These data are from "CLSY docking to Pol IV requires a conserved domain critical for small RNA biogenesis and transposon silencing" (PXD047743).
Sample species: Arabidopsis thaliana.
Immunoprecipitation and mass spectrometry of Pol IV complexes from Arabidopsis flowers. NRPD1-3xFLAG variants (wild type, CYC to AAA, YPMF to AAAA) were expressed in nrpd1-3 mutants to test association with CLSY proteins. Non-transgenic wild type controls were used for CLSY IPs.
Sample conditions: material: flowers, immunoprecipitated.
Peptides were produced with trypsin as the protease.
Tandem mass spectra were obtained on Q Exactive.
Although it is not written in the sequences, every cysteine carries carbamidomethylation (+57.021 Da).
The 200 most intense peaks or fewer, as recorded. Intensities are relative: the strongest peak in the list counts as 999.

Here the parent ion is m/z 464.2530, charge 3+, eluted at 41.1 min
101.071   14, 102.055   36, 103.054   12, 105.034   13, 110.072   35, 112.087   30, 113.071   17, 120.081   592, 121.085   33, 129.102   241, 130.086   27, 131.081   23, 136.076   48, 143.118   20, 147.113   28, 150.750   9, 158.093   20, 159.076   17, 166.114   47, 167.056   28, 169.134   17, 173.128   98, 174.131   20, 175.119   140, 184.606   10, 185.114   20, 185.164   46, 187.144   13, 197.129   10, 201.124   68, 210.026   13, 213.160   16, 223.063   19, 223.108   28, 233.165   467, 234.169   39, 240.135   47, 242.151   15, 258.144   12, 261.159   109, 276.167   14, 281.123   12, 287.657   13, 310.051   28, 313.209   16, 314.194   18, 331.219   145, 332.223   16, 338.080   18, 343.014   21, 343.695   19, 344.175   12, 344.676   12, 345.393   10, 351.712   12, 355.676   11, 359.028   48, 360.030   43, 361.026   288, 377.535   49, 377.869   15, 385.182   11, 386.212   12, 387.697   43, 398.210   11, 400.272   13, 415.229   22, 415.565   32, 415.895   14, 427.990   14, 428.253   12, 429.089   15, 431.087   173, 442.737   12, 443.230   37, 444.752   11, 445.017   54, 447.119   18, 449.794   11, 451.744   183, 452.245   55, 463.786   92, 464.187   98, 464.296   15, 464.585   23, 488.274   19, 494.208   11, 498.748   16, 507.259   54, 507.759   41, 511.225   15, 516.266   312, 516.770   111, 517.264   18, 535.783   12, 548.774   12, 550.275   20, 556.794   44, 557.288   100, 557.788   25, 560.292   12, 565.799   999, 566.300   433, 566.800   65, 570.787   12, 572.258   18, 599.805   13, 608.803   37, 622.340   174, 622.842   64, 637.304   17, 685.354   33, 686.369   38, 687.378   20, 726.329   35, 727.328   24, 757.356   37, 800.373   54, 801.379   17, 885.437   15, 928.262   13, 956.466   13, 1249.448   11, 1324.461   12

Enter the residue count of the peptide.
Residue count: 11.

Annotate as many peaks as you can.
y9++ = 565.799, immonium F = 120.081, a2 = 233.165, y9++ M+1 = 566.300, y8++ = 516.266, y7++ = 451.744, y10++ = 622.340, y2 = 331.219, y1 = 175.119, y8++ M+1 = 516.770, b2 = 261.159, y9++ M+2 = 566.800, y10++ M+1 = 622.842, y7++ M+1 = 452.245, y8-H2O++ = 507.259, y9+++ = 377.535, y2++ = 166.114, EK-H2O internal = 240.135, IV-CO internal = 185.164, y9-H2O++ = 556.794, y6++ = 387.697, y8-H2O++ M+1 = 507.759, a2 M+1 = 234.169, y6-NH3 = 757.356, y7-NH3++ = 443.230, immonium E = 102.055, immonium F M+1 = 121.085, y10+++ M+1 = 415.565, immonium R-NH3 = 112.087, y10+++ = 415.229, y1-NH3 = 158.093, y2-NH3 = 314.194, y2-H2O = 313.209, IV internal = 213.160, y2 M+1 = 332.223, y9+++ M+1 = 377.869, immonium Q = 101.071, y10+++ M+2 = 415.895, y4++ = 287.657, y7-H2O++ = 442.737, EK internal = 258.144, VEKA internal = 428.253

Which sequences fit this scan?
FIVEKAEQDRR
Confidence: 0.99
Close rivals: n/a